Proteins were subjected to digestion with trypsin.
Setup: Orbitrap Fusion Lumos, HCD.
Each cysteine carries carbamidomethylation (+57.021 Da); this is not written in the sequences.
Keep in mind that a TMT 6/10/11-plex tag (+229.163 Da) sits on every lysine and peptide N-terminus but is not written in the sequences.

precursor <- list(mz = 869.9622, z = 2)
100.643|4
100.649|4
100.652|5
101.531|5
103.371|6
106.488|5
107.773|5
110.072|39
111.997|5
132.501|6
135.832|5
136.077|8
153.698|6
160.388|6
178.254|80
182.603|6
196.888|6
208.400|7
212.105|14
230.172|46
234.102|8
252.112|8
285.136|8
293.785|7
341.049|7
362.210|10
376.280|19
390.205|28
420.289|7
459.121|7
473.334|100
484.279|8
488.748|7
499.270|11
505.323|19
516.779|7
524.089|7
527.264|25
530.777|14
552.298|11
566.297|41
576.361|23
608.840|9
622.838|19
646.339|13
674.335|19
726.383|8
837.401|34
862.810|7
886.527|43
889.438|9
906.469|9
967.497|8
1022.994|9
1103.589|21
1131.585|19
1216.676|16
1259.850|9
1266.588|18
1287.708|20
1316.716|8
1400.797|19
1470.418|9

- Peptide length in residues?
  It contains 11 residues.

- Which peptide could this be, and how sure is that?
  CHFYIGSGDPK 99%

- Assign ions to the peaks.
  473.334: y2, 230.172: intact tag, 110.072: H immonium, 837.401: b4, 390.205: b1, 527.264: b2, 674.335: b3, 376.280: y1, 1266.588: b9, 646.339: a3, 499.270: a2, 362.210: a1, 136.077: Y immonium

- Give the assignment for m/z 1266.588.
  Identity of m/z 1266.588: b9 - the first 9 residues (CHFYIGSGD), charge 1+.

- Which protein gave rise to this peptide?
  4Fe-4S ferredoxin, iron-sulfur binding (Dhaf_0257, B8G0Q6), residues 106 to 116.